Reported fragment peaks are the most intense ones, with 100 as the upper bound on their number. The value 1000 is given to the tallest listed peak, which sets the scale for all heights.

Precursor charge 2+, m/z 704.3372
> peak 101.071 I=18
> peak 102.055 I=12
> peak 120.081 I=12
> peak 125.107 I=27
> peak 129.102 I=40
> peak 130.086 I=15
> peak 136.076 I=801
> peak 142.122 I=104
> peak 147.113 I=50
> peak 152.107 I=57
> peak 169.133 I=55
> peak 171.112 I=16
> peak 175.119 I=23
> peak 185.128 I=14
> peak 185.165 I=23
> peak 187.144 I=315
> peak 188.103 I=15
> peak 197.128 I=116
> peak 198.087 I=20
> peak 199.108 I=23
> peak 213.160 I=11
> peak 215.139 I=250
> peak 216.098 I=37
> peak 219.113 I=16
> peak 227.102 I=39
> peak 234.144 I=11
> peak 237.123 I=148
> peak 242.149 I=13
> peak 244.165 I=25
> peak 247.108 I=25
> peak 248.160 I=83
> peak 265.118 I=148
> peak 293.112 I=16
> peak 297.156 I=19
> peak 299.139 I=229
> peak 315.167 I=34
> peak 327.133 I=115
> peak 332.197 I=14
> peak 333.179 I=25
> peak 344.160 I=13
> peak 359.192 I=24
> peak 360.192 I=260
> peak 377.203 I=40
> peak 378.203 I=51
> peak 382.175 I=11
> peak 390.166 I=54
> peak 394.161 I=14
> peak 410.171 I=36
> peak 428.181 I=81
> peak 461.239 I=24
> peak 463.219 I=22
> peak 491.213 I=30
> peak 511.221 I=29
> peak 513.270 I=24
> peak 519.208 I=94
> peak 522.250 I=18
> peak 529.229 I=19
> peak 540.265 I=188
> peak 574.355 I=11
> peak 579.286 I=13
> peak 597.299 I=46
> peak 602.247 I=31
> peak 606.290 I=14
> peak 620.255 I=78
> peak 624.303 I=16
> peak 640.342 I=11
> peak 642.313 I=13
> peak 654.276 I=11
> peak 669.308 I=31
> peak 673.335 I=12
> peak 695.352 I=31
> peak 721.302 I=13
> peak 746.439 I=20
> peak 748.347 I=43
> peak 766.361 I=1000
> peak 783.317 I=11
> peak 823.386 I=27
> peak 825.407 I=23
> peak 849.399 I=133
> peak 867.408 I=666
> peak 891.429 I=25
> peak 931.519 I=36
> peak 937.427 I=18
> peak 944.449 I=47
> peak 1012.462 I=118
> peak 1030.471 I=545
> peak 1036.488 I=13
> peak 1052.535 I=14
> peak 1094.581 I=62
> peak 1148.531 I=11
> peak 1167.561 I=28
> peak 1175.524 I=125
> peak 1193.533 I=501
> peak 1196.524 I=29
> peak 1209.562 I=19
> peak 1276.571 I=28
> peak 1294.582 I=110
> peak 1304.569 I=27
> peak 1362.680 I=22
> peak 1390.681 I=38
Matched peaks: y1 +K (147.113), y2 +T (248.160), y3 +Q[+0.9840] (377.203), y4 +Y (540.265), y5 +E (669.308), y6 +P (766.361), y7 +T (867.408), y8 +Y (1030.471), y9 +Y (1193.533), y10 +T (1294.582), b2 +LT (215.139), b3 +Y (378.203), b5 +YT (642.313), y1-18 (129.102), y1-17 (130.086), y3-18 (359.192), y4-18 (522.250), y6-18 (748.347), y7-18 (849.399), y8-18 (1012.462), y9-18 (1175.524), y10-18 (1276.571), b2-18 (197.128), b3-18 (360.192), b5-18 (624.303), a2 (187.144), TP-28 internal (171.112), TP internal (199.108), PE internal (227.102), TY-28 internal (237.123), TY-18 internal (247.108), TY internal (265.118), EY internal (293.112), YY-28 internal (299.139), YY internal (327.133), PEY internal (390.166), YQ[+0.9840]T internal (394.161), TYY-18 internal (410.171), TYY internal (428.181), YTPE internal (491.213), PEYQ[+0.9840] internal (519.208), TYYT internal (529.229), PEYQ[+0.9840]T internal (620.255), immonium E (102.055), immonium Y (136.076)
Proposed peptides:
1) LTYYTPEYQ[+0.9840]TK (0.99)
Modifications: deamidation on Q9; Molecular formula: C66H94N12O22; Backbone bonds with an ion: 10 of 10; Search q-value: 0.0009

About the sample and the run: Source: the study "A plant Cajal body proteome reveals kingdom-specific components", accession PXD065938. The sample originates from Nicotiana benthamiana. Sample details: material: leaf nuclear fractions and isolated Cajal bodies; extract: fluorescence-activated sorted nuclei and particles, crosslink reversed; method: label-free, Orbitrap Exploris 480, top20 HCD; pooled peak list. Digestion was done with trypsin. These are deconvoluted peaks, so an ion of higher charge, the precursor included, can appear at its 1+ m/z.